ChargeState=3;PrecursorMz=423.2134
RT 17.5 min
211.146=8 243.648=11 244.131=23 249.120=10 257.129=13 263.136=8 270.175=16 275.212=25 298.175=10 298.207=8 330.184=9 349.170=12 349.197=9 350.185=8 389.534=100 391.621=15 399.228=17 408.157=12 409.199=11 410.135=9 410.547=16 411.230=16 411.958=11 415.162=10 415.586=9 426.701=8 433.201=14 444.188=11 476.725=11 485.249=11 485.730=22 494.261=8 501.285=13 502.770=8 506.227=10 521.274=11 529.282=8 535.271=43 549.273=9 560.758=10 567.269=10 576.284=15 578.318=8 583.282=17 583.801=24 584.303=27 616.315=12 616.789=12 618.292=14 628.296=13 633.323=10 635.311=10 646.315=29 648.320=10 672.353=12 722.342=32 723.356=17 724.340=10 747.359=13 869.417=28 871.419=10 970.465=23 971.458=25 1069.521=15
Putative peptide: TPVTFSNMDKK (prob. 99%)
Mods: none; Calculated mass: 1266.6278 Da; Error: -7.4 ppm; Backbone bonds with an ion: 8 of 10; Measured neutral mass: 1266.618 Da
Peaks accounted for: 389.53 y10+++; 535.27 y9++; 722.34 y6; 646.32 internal-PVTFSN; 869.42 y7; 584.30 y10++ iso1; 275.21 y2; 583.80 y10++; 970.47 y8; 485.73 y8++; 399.23 b4; 1069.52 y9; 618.29 y5-NH3; 747.36 b7; 521.27 y4; 476.73 y8-H2O++; 298.18 b3; 633.32 b6; 635.31 y5; 426.70 y7-NH3++

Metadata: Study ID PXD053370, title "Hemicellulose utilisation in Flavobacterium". The sample was taken from Flavobacterium sp. F52. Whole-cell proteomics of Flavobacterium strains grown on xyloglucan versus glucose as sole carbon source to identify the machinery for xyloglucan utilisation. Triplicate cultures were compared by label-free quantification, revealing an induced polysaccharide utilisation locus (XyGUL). Cultures harvested at mid-late growth, lysed by boiling in LDS buffer, single SDS-PAGE gel band excised, reduced/alkylated, trypsin digested; nanoLC-ESI-MS/MS on Orbitrap Fusion, 60 min gradient, 25 cm column; MaxQuant LFQ. Conditions of this sample: strain: DSM2064 (UW101); material: whole cells; medium: minimal A medium with glucose. Protease used: trypsin. Which instrument? Orbitrap Fusion.